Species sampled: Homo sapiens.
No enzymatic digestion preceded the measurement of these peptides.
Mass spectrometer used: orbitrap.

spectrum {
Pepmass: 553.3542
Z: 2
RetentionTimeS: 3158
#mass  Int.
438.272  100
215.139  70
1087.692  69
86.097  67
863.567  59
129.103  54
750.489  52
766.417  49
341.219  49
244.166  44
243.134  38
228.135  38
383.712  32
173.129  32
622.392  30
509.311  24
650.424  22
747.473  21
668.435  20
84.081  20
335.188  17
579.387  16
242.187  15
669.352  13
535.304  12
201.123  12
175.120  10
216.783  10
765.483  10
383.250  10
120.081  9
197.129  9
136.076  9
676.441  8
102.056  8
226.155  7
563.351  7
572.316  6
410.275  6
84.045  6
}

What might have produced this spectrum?
EIIKLAPPPK
Match confidence: 99%

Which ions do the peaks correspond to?
244.166 y2, 341.219 y3, 438.272 y4, 509.311 y5, 622.392 y6, 750.489 y7, 863.567 y8, 243.134 b2, 668.435 b6, 765.483 b7, 383.250 b7++, 129.103 y1-H2O, 226.155 y2-H2O, 579.387 b5-H2O, 650.424 b6-H2O, 747.473 b7-H2O, 102.056 a1, 215.139 a2, 242.187 int IK, 410.275 int KLAP, 84.045 imm. E-H2O, 84.081 imm. K-NH3, 86.097 imm. L/I

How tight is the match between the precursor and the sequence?
Expected m/z 553.3526; deviation +2.9 ppm.

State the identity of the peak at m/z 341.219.
The peak at m/z 341.219 is the ion y3, which here means the last 3 residues (PPK), charge 1+.

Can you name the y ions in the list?
y2, y3, y4, y5, y6, y7 and y8.

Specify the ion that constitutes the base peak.
The ion y4 accounts for m/z 438.272: the last 4 residues (PPPK), charge 1+.